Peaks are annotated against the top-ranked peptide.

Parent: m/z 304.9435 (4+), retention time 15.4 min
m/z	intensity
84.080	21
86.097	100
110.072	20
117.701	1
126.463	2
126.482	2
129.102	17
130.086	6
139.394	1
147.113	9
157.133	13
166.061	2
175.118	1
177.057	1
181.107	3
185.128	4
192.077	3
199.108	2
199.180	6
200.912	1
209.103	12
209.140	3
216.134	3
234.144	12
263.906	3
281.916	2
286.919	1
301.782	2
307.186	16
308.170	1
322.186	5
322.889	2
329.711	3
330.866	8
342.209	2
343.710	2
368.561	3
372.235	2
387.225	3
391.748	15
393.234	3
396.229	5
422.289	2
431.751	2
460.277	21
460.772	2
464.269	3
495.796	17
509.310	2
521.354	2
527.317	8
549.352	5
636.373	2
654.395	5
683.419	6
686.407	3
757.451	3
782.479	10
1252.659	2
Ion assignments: 84.080 (imm. K-NH3), 86.097 (imm. L/I), 175.118 (y1), 322.186 (y2), 391.748 (b7(2+)), 782.479 (b7)
Rank 1: RLSKPISLFR (75%)

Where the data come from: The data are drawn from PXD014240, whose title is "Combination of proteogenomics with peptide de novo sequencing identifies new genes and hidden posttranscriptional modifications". The biological source of the sample is Sordaria macrospora. Sample conditions: strain: R19027 (wild type); genotype: wild type; genome: PRJNA391581; material: mycelium; time: 7 days; medium: BMM liquid medium; method: trypsin digestion, pH 8. Cleavage enzyme: trypsin.